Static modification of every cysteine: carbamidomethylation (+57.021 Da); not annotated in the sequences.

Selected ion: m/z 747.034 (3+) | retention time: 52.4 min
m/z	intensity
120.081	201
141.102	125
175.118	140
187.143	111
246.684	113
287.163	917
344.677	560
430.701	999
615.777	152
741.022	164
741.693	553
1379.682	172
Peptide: RGYITAFTVPASDGDDRNQR
P(correct): 90%
Mods: none | Molecular formula: C94H147N31O33 | Calculated mass: 2238.0778 Da | Share of listed intensity explained: 79% | Bond coverage: 5 of 19 | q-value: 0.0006 | Measured neutral mass: 2238.080 Da
Peak annotations:
120.081	201	Imm-F
141.102	125	?
175.118	140	y1
187.143	111	?
246.684	113	?
287.163	917	y4++
344.677	560	y5++
430.701	999	y7++
615.777	152	y11++
741.022	164	prec-H2O+++
741.693	553	?
1379.682	172	b13

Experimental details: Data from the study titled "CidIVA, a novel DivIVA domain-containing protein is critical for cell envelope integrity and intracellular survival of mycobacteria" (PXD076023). Sample details: organism: Mycobacterium smegmatis; material: cell lysate immunoprecipitate; treatment: anti-FLAG pull-down; time: 12 h growth. The digestion used trypsin. Peptides were fragmented with HCD and the spectra were recorded on orbitrap.